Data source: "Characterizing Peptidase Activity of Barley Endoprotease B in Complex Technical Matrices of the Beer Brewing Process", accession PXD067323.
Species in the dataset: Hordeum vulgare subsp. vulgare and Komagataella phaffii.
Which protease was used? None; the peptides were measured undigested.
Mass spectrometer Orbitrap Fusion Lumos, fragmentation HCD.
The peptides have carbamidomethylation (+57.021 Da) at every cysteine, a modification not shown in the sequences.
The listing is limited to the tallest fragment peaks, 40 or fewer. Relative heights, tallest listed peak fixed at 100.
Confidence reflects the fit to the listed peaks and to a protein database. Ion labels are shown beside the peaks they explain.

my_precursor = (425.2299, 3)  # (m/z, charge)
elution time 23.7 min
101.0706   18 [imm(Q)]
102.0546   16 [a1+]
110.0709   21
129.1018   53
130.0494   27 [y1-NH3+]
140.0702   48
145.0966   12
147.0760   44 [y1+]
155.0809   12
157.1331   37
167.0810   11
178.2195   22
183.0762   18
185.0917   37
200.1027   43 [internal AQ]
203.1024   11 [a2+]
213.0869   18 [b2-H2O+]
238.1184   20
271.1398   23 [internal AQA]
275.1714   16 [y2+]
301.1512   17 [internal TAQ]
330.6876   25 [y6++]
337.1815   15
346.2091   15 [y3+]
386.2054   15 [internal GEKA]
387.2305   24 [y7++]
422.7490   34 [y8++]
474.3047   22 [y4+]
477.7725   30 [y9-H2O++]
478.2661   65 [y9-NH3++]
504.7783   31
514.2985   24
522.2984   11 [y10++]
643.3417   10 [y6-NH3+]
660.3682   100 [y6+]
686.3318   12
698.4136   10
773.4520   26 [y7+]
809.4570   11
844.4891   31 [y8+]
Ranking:
#1 ETAQAIGEKAKQ (99%)
Elemental formula: C53H92N16O20 | Calculated mass: 1272.6674 Da | Precursor mass error: +0.4 ppm | Bond coverage: 8 of 11 | Measured neutral mass: 1272.668 Da | Order taken from the database: E1-T2, A3-Q4, G7-E8